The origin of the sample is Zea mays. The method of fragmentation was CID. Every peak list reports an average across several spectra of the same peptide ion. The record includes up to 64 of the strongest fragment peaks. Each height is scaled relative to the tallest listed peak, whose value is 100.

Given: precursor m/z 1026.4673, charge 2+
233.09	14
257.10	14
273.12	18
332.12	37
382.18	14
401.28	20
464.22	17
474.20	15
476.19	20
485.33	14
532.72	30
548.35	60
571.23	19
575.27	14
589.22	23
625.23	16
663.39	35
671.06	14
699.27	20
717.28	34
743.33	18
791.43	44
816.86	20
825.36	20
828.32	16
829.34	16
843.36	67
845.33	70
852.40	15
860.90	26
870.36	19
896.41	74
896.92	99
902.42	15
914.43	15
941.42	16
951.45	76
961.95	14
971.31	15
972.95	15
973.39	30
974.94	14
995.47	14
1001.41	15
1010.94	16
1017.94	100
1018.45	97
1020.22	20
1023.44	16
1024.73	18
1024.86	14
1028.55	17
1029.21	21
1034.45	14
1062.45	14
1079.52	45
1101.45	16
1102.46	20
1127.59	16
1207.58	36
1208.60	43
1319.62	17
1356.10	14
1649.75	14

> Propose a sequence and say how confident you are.
  MEAAADQQQQC(+57.02)QDFLIR | near certain

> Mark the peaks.
1017.94: parent-NH3(2+) | 896.92: y15(2+) M+1 | 1018.45: parent-NH3(2+) M+1 | 951.45: y7 | 896.41: y15(2+) | 845.33: b8 | 548.35: y4 | 1079.52: y8 | 791.43: y6 | 1208.60: y9 M+1 | 332.12: b3 | 1207.58: y9 | 663.39: y5 | 717.28: b7 | 973.39: b9 | 860.90: y14(2+) | 589.22: b6 | 816.86: y13-NH3(2+) | 699.27: b7-H2O | 1102.46: b10 M+1 | 401.28: y3 | 825.36: y13(2+) | 828.32: b8-NH3 | 1101.45: b10 | 474.20: b5 | 233.09: a2 | 1649.75: y13

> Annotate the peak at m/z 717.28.
The signal at m/z 717.28 is annotated b7: the first 7 residues (MEAAADQ), charge 1+.

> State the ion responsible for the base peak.
The ion at m/z 1017.94 is parent-NH3(2+), corresponding to the whole peptide after loss of ammonia.

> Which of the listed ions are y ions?
y3, y4, y5, y6, y7, y8, y9, y13, y14 and y15.

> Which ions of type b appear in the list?
b3, b5, b6, b7, b8, b9 and b10.